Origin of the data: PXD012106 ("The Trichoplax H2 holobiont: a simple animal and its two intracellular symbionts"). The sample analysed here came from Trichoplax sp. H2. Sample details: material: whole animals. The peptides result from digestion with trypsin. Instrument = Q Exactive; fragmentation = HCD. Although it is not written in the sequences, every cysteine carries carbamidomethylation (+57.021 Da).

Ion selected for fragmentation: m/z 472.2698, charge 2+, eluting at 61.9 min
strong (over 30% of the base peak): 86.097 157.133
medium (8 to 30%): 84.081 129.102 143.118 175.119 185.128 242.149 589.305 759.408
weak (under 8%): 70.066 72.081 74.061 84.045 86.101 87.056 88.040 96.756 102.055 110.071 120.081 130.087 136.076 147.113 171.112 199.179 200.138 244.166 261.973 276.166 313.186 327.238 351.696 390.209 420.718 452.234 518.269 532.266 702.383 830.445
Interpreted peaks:
175.119,y1
276.166,y2
390.209,y3
518.269,y4
589.305,y5
702.383,y6
351.696,y6++
759.408,y7
830.445,y8
185.128,b2
242.149,b3
157.133,a2
143.118,int(GL-CO)
171.112,int(GL)
313.186,int(LAQ)
74.061,imm. T
84.045,imm. Q-NH3
86.097,imm. L/I
87.056,imm. N
Proposed sequence: LAGLAQNTR
Estimated confidence: almost certain, 99%
Also possible: -
PTMs: none
Elemental formula: C39H70N14O13
Calculated mass: 942.5247 Da
Error: +0.4 ppm
Cleavages seen: 8 of 8
Neutral mass: 942.525 Da
Order not shown by the fragments: none